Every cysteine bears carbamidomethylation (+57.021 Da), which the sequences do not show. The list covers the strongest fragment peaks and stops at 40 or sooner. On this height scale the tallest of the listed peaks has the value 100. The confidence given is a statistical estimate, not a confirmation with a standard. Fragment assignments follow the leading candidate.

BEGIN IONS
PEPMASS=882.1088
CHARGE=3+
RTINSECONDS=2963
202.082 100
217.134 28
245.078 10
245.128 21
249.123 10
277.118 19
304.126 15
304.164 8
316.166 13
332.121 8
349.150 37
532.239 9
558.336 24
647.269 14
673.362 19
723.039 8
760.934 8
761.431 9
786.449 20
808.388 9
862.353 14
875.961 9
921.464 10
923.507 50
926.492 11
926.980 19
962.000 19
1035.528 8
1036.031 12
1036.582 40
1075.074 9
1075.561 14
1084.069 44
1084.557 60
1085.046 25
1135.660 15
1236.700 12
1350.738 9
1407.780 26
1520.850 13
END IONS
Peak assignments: 202.082 = b2 | 217.134 = internal-PF-CO | 245.128 = internal-PF | 249.123 = internal-FE-CO | 277.118 = internal-FE | 316.166 = internal-PFA | 332.121 = b3-NH3 | 349.150 = b3 | 532.239 = internal-PFATD | 558.336 = y5 | 647.269 = internal-PFATDD | 673.362 = y6 | 760.934 = y14^2 | 761.431 = y14^2 13C | 786.449 = y7 | 875.961 = y16^2 | 923.507 = y8 | 926.492 = y17^2 | 962.000 = y18^2 | 1035.528 = y19^2 | 1036.031 = y19^2 13C | 1036.582 = y9 | 1075.074 = y20-H2O^2 | 1075.561 = y20-NH3^2 | 1084.069 = y20^2 | 1135.660 = y10 | 1236.700 = y11 | 1350.738 = y12 | 1407.780 = y13 | 1520.850 = y14
Possible peptides:
* SNFEPFATDDLGNTVIHLDQALAR (confident, 99%)
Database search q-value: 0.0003
Protein: Pericentriolar material 1 protein (PCM1, Q15154)
Location: 1500-1523
Order not shown by the fragments: S1-N2, Q20-R24

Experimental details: The analysed material came from Homo sapiens. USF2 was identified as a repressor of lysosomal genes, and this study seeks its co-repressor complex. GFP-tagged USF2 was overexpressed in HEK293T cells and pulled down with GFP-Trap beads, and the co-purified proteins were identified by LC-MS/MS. Digested with trypsin. Mass spectrometer: Orbitrap Exploris 240. Fragmentation method: HCD.